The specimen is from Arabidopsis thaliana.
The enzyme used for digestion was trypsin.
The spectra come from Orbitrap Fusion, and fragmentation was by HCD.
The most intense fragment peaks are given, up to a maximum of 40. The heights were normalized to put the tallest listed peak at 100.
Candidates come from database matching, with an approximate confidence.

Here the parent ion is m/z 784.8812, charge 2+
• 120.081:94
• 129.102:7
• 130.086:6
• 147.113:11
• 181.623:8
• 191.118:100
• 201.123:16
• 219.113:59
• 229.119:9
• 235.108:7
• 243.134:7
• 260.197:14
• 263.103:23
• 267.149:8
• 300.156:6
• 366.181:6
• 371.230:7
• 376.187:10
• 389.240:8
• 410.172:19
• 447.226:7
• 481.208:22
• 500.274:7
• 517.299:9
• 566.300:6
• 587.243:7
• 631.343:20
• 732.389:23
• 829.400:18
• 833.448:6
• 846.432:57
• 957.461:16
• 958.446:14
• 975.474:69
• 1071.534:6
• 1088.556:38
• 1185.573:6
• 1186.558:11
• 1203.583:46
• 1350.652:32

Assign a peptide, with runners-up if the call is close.
AFFDLENTNQELK
Estimated probability: 0.99

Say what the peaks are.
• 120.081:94 imm(F)
• 129.102:7 y1-H2O
• 130.086:6 y1-NH3
• 147.113:11 y1
• 181.623:8 n/a
• 191.118:100 a2
• 201.123:16 internal-DL-CO
• 219.113:59 b2
• 229.119:9 internal-DL
• 235.108:7 internal-FD-CO
• 243.134:7 internal-LE
• 260.197:14 y2
• 263.103:23 internal-FD
• 267.149:8 n/a
• 300.156:6 n/a
• 366.181:6 b3
• 371.230:7 y3-H2O
• 376.187:10 internal-FDL
• 389.240:8 y3
• 410.172:19 internal-FFD
• 447.226:7 n/a
• 481.208:22 b4
• 500.274:7 y4-NH3
• 517.299:9 y4
• 566.300:6 n/a
• 587.243:7 n/a
• 631.343:20 y5
• 732.389:23 y6
• 829.400:18 y7-NH3
• 833.448:6 n/a
• 846.432:57 y7
• 957.461:16 y8-H2O
• 958.446:14 y8-NH3
• 975.474:69 y8
• 1071.534:6 y9-NH3
• 1088.556:38 y9
• 1185.573:6 y10-H2O
• 1186.558:11 y10-NH3
• 1203.583:46 y10
• 1350.652:32 y11

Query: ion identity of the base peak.
m/z 191.118 is due to a2, that is, the first 2 residues (AF), charge 1+, minus CO.